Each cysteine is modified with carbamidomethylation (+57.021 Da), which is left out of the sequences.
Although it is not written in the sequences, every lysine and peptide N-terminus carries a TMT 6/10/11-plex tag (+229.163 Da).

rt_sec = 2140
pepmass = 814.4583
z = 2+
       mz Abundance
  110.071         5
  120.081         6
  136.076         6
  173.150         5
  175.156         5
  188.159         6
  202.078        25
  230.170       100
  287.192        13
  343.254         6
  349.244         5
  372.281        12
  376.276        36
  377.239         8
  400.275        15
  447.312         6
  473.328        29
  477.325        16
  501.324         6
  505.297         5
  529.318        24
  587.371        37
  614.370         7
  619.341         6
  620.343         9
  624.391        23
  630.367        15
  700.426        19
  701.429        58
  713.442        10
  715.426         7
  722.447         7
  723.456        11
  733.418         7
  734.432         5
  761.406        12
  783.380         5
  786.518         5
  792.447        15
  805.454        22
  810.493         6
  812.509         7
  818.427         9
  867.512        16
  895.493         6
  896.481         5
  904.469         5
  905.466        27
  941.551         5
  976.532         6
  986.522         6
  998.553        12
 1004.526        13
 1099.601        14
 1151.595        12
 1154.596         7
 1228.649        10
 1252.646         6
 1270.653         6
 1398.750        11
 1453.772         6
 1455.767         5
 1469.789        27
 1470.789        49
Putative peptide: GIETMGSVFTK [confident, 99%]
Error: -2.2 ppm; Intensity explained: 50%; Cleavages seen: 10 of 10; Cleavage: one end was not made by the enzyme
Fragment annotation:
m/z 120.081: immonium F
m/z 230.170: tag ion
m/z 287.192: b1
m/z 372.281: a2
m/z 376.276: y1
m/z 400.275: b2
m/z 477.325: y2
m/z 501.324: a3
m/z 529.318: b3
m/z 624.391: y3
m/z 630.367: b4
m/z 723.456: y4
m/z 761.406: b5
m/z 805.454: p-H2O^2
m/z 810.493: y5
m/z 818.427: b6
m/z 867.512: y6
m/z 905.466: b7
m/z 976.532: a8
m/z 986.522: b8-H2O
m/z 998.553: y7
m/z 1004.526: b8
m/z 1099.601: y8
m/z 1151.595: b9
m/z 1228.649: y9
m/z 1252.646: b10

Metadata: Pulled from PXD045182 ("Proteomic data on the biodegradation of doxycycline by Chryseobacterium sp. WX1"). The sample comes from Chryseobacterium sp. P567. Sample conditions: strain: WX1; material: cells; time: 24 h; medium: doxycycline degradation medium. Protease used: trypsin. The fragmentation method was HCD, and the measurements were made on Orbitrap Exploris 480.